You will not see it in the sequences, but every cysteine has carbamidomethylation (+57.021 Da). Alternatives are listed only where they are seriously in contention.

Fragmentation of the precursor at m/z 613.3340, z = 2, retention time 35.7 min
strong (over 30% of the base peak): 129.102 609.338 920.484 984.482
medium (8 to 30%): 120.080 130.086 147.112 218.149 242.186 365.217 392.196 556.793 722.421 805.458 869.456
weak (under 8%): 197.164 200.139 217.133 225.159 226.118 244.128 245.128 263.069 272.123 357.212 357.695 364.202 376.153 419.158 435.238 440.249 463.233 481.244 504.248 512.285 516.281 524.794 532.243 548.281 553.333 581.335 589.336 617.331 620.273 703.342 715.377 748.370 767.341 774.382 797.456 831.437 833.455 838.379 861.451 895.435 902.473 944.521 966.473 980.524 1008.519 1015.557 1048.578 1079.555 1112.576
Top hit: LKDM[Oxidation]LPFFAK
Confidence: 0.99
Chemical formula: C59H92N12O14S; Calculated mass: 1224.6577 Da; Precursor mass error: -3.4 ppm; Intensity explained: 92%; Bonds covered: 9 of 9; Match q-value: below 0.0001; Protein's organism: Flavobacterium johnsoniae; Neutral mass: 1224.653 Da
Fragment ions: 120.080 (immonium F) | 129.102 (y1-H2O) | 130.086 (y1-NH3) | 147.112 (y1) | 200.139 (y2-H2O) | 217.133 (internal PF-CO) | 218.149 (y2) | 225.159 (b2-NH3) | 242.186 (b2) | 244.128 (internal KD) | 245.128 (internal PF) | 263.069 (internal DM[Oxidation]) | 357.212 (b3) | 357.695 (b6^2) | 365.217 (y3) | 376.153 (internal DM[Oxidation]L) | 392.196 (internal PFF) | 440.249 (b4-CH4SO) | 463.233 (internal PFFA) | 504.248 (b4) | 512.285 (y4) | 524.794 (y9-CH4SO^2) | 548.281 (y9-NH3^2) | 553.333 (b5-CH4SO) | 556.793 (y9^2) | 581.335 (precursor-CH4SO^2) | 589.336 (a5) | 609.338 (y5) | 617.331 (b5) | 722.421 (y6) | 797.456 (b7-CH4SO) | 805.458 (y7-CH4SO) | 833.455 (a7) | 861.451 (b7) | 869.456 (y7) | 920.484 (y8-CH4SO) | 944.521 (b8-CH4SO) | 966.473 (y8-H2O) | 980.524 (a8) | 984.482 (y8) | 1008.519 (b8) | 1015.557 (b9-CH4SO) | 1048.578 (y9-CH4SO) | 1079.555 (b9) | 1112.576 (y9)

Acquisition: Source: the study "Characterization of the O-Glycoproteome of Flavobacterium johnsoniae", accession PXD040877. The sample originates from Flavobacterium johnsoniae UW101. Sample details: strain: UW101; extract: SDS-PAGE gel bands, trypsin digest. Digestion: trypsin. The mass spectrometer used for acquisition was Orbitrap Fusion Lumos.